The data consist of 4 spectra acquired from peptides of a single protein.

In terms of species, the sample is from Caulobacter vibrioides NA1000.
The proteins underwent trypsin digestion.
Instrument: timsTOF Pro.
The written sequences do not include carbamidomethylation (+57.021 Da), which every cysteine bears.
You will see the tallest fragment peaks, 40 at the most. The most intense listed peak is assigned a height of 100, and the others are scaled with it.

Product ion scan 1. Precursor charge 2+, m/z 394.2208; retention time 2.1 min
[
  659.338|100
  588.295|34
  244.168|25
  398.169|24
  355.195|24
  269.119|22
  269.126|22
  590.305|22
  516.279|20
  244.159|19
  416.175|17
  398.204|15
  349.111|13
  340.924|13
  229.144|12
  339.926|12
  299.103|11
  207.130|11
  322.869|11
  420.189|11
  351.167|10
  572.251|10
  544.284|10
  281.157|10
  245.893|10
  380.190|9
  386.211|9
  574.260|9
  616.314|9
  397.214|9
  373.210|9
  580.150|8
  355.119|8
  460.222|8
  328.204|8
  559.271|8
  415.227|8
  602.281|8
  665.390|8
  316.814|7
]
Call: KAGASEPK
Assignment confidence: 99%
Close rivals: none
Identified fragments: {"y2": 244.168, "b4": 328.204, "y3-H2O": 355.195, "y3": 373.210, "b5-H2O": 397.214, "b5-NH3": 398.204, "b5": 415.227, "a6": 516.279, "b6": 544.284, "y6": 588.295, "y7": 659.338}

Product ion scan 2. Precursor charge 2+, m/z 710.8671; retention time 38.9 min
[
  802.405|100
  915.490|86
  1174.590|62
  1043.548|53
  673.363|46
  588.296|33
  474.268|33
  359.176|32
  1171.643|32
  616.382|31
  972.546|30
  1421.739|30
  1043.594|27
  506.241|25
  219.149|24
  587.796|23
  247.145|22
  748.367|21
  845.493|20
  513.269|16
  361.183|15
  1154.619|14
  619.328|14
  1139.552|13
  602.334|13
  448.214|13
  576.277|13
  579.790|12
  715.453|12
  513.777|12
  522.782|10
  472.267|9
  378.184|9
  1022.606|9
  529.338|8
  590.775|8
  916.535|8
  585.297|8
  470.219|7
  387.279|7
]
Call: FVMQLEAQLADR
Assignment confidence: 99%
Close rivals: none
Identified fragments: {"a2": 219.149, "b2": 247.145, "VMQ internal": 359.176, "y3": 361.183, "b3": 378.184, "y4": 474.268, "b4": 506.241, "y9-H2O++": 513.269, "y5-NH3": 585.297, "y10++": 587.796, "y10++ 13C": 588.296, "b5": 619.328, "y6": 673.363, "b6": 748.367, "y7": 802.405, "y8": 915.490, "y9": 1043.548, "y10": 1174.590}
Probably mixed in: FTQAGAEVSALLGR, 2+, precursor 710.38. Ions: b6 576.277, y6 616.382, y10 972.546, y12 1171.643

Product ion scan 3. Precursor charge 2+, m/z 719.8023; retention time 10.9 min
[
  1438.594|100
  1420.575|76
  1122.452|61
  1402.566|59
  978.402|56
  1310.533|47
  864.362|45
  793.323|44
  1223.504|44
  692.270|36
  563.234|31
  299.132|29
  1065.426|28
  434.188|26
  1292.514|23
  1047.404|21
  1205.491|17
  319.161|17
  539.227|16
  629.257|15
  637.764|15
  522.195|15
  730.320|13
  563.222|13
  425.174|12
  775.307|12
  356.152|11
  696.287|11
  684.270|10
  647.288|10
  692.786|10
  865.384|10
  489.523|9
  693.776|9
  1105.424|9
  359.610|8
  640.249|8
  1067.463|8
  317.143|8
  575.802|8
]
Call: GASTGSNATEEDGDK
Assignment confidence: 99%
Close rivals: none
Identified fragments: {"b4-H2O": 299.132, "b4": 317.143, "y3": 319.161, "b5-H2O": 356.152, "y4": 434.188, "y5": 563.234, "b8-NH3": 629.257, "y6": 692.270, "y7-H2O": 775.307, "y7": 793.323, "y8": 864.362, "y9": 978.402, "y10": 1065.426, "y11-NH3": 1105.424, "y11": 1122.452, "y12-H2O": 1205.491, "y12": 1223.504, "y13-H2O": 1292.514, "y13": 1310.533, "parent": 1438.594}

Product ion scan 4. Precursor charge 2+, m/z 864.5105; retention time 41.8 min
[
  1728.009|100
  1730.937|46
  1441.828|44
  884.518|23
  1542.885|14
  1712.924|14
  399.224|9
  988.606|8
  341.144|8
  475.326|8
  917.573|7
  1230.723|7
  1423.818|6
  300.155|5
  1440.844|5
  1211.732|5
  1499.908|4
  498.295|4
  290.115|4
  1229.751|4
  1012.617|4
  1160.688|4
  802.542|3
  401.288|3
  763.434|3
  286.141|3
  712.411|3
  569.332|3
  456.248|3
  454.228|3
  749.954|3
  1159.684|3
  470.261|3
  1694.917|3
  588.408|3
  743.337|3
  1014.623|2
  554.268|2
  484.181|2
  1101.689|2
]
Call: LDAVVAFKPLSADIIR
Assignment confidence: 99%
Close rivals: none
Identified fragments: {"b3": 300.155, "b4": 399.224, "y3": 401.288, "b5": 498.295, "b6": 569.332, "y8": 884.518, "y9": 1012.617, "y10": 1159.684, "y10 13C": 1160.688, "y11": 1230.723, "y14": 1499.908, "parent": 1728.009}

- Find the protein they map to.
  ATP-dependent clp protease ATP-binding subunit ClpA (clpA, A0A0H3C9D6).

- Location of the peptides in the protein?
  KAGASEPK (146-153), GASTGSNATEEDGDK (157-171), LDAVVAFKPLSADIIR (656-671), FVMQLEAQLADR (677-688).

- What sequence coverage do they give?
  The coverage comes to 51 of 776 residues, or 7%.